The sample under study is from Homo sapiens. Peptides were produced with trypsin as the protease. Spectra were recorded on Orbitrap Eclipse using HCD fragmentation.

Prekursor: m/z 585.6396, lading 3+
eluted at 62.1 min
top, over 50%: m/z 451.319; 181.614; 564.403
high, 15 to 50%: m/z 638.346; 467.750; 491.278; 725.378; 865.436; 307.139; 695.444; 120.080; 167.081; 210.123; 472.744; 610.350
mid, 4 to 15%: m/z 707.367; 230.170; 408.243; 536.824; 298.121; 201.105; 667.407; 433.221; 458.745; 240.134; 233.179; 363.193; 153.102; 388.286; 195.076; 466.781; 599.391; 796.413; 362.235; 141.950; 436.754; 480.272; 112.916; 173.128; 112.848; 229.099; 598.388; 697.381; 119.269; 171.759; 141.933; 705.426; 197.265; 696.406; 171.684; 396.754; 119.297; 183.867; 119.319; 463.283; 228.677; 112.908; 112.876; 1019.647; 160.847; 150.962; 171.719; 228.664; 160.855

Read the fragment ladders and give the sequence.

Since the precursor at m/z 585.6396 has charge 3+, its neutral mass is 1753.897 Da.

Stepping through the y ions from the C-terminus, beginning from water plus a proton (19.018):
y1 451.319: +432.301 = K(+304.21)
y2 564.403: +113.084 = L/I
y3 695.444: +131.041 = M
Delta mass, final y ion to intact peptide (MH+): 1059.46 = a stretch of undetermined residues

From the N-terminus, the b series, with one proton (1.007) as its origin:
b1 362.235: +361.228 = G with the terminal +304.21
b2 491.278: +129.043 = E
b3 638.346: +147.068 = F
b4 725.378: +87.032 = S
b5 796.413: +71.035 = A

The complement of y 695.444 lies 264.05 from b 796.413: a stretch of undetermined residues

That gives (+304.21)-GEFSA<264.05>MLK(+304.21); these steps do not settle the rest. Mass does not tell L from I, so L stands for either.

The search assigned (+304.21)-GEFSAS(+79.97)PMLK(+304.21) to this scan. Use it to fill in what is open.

- S(+79.97)P: calculated 264.051, observed 264.05
Peptide mass: 1753.897 Da (calculated).

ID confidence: 0.99
Interpreted peaks:
451.319 → y1
564.403 → y2
695.444 → y3
396.754 → y4^2+
362.235 → b1
491.278 → b2
638.346 → b3
725.378 → b4
796.413 → b5
466.781 → y6-98^2+
707.367 → b4-18
865.436 → b6-98
463.283 → a2
610.350 → a3
697.381 → a4
201.105 → internal PM-28
229.099 → internal PM
120.080 → imm. F